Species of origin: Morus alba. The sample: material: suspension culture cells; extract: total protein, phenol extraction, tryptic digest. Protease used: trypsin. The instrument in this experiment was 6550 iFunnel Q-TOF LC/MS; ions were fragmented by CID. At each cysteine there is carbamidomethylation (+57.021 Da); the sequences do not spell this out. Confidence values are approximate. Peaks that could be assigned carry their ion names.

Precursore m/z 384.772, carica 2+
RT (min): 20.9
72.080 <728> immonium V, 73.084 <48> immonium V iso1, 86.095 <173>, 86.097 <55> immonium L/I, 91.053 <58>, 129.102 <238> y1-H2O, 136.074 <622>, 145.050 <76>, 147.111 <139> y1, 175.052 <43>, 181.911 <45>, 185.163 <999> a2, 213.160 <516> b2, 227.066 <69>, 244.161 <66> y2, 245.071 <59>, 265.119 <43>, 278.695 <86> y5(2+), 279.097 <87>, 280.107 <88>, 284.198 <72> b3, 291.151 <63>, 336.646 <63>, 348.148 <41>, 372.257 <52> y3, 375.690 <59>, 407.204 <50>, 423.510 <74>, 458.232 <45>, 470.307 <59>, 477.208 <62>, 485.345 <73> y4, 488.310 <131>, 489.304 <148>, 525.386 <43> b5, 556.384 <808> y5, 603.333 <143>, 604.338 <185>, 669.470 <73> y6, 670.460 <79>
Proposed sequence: VLALKPK (prob. 50%); or VIALKPK (prob. 50%)
I/L variants: identical fragment masses.